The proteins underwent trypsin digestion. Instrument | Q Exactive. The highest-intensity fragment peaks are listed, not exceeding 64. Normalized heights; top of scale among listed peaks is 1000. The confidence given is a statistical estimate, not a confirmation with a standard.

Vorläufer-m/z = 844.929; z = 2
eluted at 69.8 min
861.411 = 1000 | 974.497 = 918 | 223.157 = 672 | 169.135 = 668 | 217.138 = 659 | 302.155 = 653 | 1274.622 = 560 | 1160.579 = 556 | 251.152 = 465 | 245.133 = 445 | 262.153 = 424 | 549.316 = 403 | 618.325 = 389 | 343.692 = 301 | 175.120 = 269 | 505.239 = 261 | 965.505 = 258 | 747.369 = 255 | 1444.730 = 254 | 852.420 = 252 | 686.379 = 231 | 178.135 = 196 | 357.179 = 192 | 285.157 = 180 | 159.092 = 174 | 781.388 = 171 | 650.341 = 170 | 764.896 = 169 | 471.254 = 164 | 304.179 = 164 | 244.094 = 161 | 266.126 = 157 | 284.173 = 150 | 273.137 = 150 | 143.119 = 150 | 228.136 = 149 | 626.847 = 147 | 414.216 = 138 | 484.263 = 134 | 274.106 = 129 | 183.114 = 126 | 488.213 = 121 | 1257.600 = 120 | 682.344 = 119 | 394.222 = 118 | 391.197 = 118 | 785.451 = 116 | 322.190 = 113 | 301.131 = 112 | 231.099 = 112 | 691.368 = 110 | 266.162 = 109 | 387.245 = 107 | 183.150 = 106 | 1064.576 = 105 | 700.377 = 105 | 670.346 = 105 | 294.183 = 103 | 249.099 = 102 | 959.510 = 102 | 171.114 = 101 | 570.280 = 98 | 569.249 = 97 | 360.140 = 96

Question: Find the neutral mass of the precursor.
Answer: 1687.843 Da, where the mass equals 2 times (m/z − 1.00728).

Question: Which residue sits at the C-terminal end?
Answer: R, arginine.

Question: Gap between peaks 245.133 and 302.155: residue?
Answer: The spacing of 57.022 matches glycine (G), whose residue mass is 57.021.

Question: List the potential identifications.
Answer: LMGLNWLNEINESR (very strong)

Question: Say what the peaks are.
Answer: int. GL-CO (143.12) | Imm-W (159.09) | int. GL (171.11) | y1 (175.12) | a2 (217.14) | int. LN (228.14) | int. NE (244.09) | b2 (245.13) | y2 (262.15) | int. NW-CO (273.14) | int. GLN (285.16) | int. NW (301.13) | b3 (302.16) | int. LNE (357.18) | y3 (391.20) | int. LNW (414.22) | y4-NH3 (488.21) | y4 (505.24) | y5 (618.33) | y6 (747.37) | y7 (861.41) | y8 (974.50) | y9 (1160.58) | y10-NH3 (1257.60) | y10 (1274.62) | y12 (1444.73)

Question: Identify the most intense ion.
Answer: The ion y7 accounts for m/z 861.411: the last 7 residues (NEINESR), charge 1+.

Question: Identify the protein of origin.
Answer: ABC transporter solute-binding protein (MSMEI_3196, I7GAV7), residues 135 to 148.